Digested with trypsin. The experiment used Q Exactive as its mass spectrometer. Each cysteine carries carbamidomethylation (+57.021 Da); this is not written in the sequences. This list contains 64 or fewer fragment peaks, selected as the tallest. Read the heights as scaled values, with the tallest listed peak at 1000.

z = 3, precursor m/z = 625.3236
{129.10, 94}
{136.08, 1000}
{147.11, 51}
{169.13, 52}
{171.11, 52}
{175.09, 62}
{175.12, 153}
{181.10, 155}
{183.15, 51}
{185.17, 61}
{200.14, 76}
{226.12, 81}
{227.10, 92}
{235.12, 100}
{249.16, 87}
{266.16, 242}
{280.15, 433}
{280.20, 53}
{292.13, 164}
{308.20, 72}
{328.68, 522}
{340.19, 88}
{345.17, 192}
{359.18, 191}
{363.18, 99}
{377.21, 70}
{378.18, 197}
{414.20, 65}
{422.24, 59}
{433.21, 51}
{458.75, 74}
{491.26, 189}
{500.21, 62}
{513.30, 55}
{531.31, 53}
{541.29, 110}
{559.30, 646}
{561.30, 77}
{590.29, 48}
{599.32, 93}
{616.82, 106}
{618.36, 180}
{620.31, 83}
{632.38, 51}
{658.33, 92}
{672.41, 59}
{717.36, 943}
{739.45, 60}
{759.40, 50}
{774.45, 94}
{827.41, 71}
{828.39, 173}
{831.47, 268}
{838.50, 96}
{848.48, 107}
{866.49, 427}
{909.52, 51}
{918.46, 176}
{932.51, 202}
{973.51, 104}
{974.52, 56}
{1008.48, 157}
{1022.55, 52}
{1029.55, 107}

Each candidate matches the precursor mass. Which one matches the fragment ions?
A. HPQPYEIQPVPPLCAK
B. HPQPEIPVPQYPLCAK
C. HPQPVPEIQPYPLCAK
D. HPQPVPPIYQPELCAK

Answer: D
Series b and y, matched ions: 6 for A, 5 for B, 9 for C and 16 for D.

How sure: 0.99
Ion assignments: 129.10 = y1-H2O, 136.08 = Y immonium, 147.11 = y1, 200.14 = y2-H2O, 226.12 = internal PQ, 227.10 = internal PE, 235.12 = b2, 280.15 = b5++, 292.13 = internal YQ, 308.20 = internal PPI, 328.68 = b6++, 340.19 = internal PEL, 345.17 = b3-H2O, 359.18 = y6++, 363.18 = b3, 377.21 = b7++, 378.18 = y3, 414.20 = y7-H2O++, 422.24 = internal PQPV, 491.26 = y4, 500.21 = internal PELC, 531.31 = a5, 541.29 = b5-H2O, 559.30 = b5, 599.32 = internal PPIYQ, 620.31 = y5, 658.33 = y11++, 717.36 = y6, 827.41 = y7-H2O, 828.39 = y7-NH3, 838.50 = a8, 848.48 = b8-H2O, 866.49 = b8, 1008.48 = y8, 1029.55 = b9